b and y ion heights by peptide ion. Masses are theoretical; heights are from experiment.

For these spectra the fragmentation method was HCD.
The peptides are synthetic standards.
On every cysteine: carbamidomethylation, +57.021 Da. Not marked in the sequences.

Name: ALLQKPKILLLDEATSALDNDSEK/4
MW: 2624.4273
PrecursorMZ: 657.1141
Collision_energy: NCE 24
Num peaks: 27
147.113 7 y1
185.128 10 b2
298.213 7 b3
363.187 3 y3
410.688 20 y7 2+
426.271 7 b4
446.206 7 y8 2+
489.722 13 y9 2+
492.645 7 b13 3+
516.324 13 b14 3+
540.246 10 y10 2+
550.006 10 b15 3+
559.887 3 b10 2+
592.257 23 y5
616.429 3 b11 2+
673.942 13 b12 2+
707.284 100 y6
738.463 37 b13 2+
773.982 43 b14 2+
820.368 83 y7
824.506 23 b15 2+
868.022 17 b16 2+
891.405 30 y8
903.540 30 b17 2+
978.437 27 y9
1017.596 3 b19 2+
1079.485 7 y10

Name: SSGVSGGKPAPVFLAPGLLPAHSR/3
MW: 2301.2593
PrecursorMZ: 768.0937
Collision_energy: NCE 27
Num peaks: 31
175.071 1 b2
232.093 3 b3
284.154 2 y5 2+
331.161 8 b4
418.193 3 b5
463.241 2 b11 2+
474.275 64 y9 2+
509.793 11 y10 2+
512.775 6 b12 2+
567.300 32 y5
586.309 28 b13 2+
642.851 18 b14 2+
660.331 4 b8
678.370 10 b15 2+
680.384 9 y6
755.407 2 b17 2+
793.468 3 y7
811.949 2 b18 2+
821.975 1 y16 2+
828.421 3 b10
850.489 9 y8
868.491 1 b19 2+
943.044 2 y19 2+
947.542 100 y9
986.560 5 y20 2+
1018.579 12 y10
1024.542 9 b12
1131.663 3 y11
1171.611 13 b13
1284.695 5 b14
1355.732 19 b15

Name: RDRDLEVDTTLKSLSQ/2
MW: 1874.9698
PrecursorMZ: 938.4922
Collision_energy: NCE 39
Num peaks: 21
147.076 19 y1
234.108 28 y2
272.135 61 b2
428.236 16 b3
434.225 4 y4
500.246 100 b8 2+
543.263 16 b4
550.770 8 b9 2+
562.320 17 y5
601.294 28 b10 2+
656.347 3 b5
657.836 11 b11 2+
675.404 4 y6
721.884 46 b12 2+
785.390 5 b6
821.942 4 b14 2+
865.458 5 b15 2+
877.499 4 y8
884.458 10 b7
999.485 18 b8
1314.665 12 b11

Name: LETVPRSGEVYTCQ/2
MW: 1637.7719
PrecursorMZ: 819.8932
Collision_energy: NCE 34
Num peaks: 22
147.076 53 y1
243.134 59 b2
307.107 100 y2
344.182 38 b3
408.155 22 y3
571.218 6 y4
598.772 1 y10 2+
666.843 2 b12 2+
670.286 2 y5
696.404 6 b6
783.436 2 b7
840.457 4 b8
969.500 66 b9
1068.568 45 b10
1099.484 3 y9
1196.536 88 y10
1231.632 42 b11
1295.605 8 y11
1332.679 21 b12
1396.653 18 y12
1492.710 6 b13
1525.695 3 y13

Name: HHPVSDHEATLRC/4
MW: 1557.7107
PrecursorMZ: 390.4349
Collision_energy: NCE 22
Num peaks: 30
138.066 9 b2 2+
179.048 6 y1
224.620 1 y3 2+
236.127 7 b4 2+
270.793 18 b7 3+
275.125 58 b2
313.807 60 b8 3+
335.150 16 y2
337.156 7 b6 2+
337.486 35 b9 3+
371.169 4 b10 3+
372.178 1 b3
375.184 3 y6 2+
405.686 36 b7 2+
428.872 100 y11 3+
443.714 13 y7 2+
448.234 21 y3
460.897 3 b12 3+
470.207 9 b8 2+
471.246 1 b4
501.227 5 y8 2+
505.726 4 b9 2+
544.743 65 y9 2+
549.281 50 y4
556.249 2 b10 2+
594.277 14 y10 2+
620.318 44 y5
642.804 7 y11 2+
673.305 10 b6
749.361 12 y6

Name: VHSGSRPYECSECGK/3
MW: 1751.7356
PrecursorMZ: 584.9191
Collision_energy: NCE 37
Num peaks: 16
147.113 14 y1
204.134 28 y2
237.135 62 b2
324.167 4 b3
364.165 34 y3
493.208 5 y4
565.218 2 y9 2+
580.240 6 y5
686.785 4 y11 2+
715.295 27 y12 2+
740.270 10 y6
758.811 100 y13 2+
827.341 3 y14 2+
869.313 5 y7
1032.376 3 y8
1129.429 12 y9

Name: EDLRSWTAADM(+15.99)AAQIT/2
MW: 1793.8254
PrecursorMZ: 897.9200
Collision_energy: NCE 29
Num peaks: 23
120.066 18 y1
233.150 31 y2
245.077 6 b2
361.208 14 y3
480.233 6 b8 2+
514.262 17 b4
515.751 4 b9 2+
573.265 62 b10 2+
601.294 9 b5
646.782 100 b11 2+
682.301 63 b12 2+
717.820 28 b13 2+
781.849 13 b14 2+
787.373 30 b6
838.391 19 b15 2+
888.421 34 b7
959.458 48 b8
1030.495 58 b9
1145.522 57 b10
1292.558 23 b11
1363.595 21 b12
1434.632 57 b13
1562.690 27 b14

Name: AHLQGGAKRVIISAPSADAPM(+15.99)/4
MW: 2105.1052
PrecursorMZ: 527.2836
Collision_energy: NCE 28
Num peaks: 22
166.053 13 y1
209.103 9 b2
263.106 100 y2
322.187 5 b3
334.143 5 y3
444.602 1 b13 3+
450.246 2 b4
468.281 5 b14 3+
500.632 4 b15 3+
507.267 2 b5
529.642 7 b16 3+
553.321 2 b17 3+
566.341 2 b11 2+
591.664 28 b18 3+
615.343 5 b19 3+
622.883 4 b12 2+
666.399 6 b13 2+
701.917 36 b14 2+
704.292 3 y7
793.960 5 b16 2+
829.478 2 b17 2+
886.992 24 b18 2+

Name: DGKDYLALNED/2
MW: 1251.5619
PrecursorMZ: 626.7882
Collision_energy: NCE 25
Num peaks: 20
134.045 7 y1
263.087 28 y2
301.151 5 b3
346.666 2 b6 2+
377.130 53 y3
382.185 6 b7 2+
416.178 13 b4
438.727 9 b8 2+
490.214 24 y4
495.748 16 b9 2+
560.269 40 b10 2+
561.251 24 y5
579.241 21 b5
674.336 13 y6
692.325 70 b6
763.362 100 b7
837.399 1 y7
876.446 85 b8
990.489 36 b9
1119.532 3 b10

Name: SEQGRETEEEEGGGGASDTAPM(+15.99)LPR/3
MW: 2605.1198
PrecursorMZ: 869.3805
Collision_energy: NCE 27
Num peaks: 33
175.119 8 y1
217.082 4 b2
272.172 29 y2
315.176 25 y5 2+
385.256 8 y3
523.723 4 b9 2+
588.244 8 b10 2+
629.344 100 y5
652.766 4 b11 2+
681.276 12 b12 2+
700.381 29 y6
716.330 4 y15 2+
738.298 12 b14 2+
766.808 21 b15 2+
788.353 12 b7
801.429 38 y7
802.327 12 b16 2+
845.843 8 b17 2+
916.456 33 y8
917.396 25 b8
1003.488 79 y9
1046.438 21 b9
1074.525 12 y10
1131.546 17 y11
1175.481 21 b10
1188.568 8 y12
1195.530 4 y23 2+
1245.589 4 y13
1302.611 12 y14
1304.524 29 b11
1361.545 17 b12
1418.567 17 b13
1532.609 4 b15

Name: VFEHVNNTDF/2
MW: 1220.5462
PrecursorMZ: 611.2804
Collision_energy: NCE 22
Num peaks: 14
166.086 86 y1
247.144 11 b2
281.113 58 y2
382.161 6 y3
420.704 12 b7 2+
471.227 16 b8 2+
513.246 8 b4
528.741 74 b9 2+
612.314 20 b5
726.357 16 b6
840.400 28 b7
941.448 49 b8
975.417 8 y8
1056.474 100 b9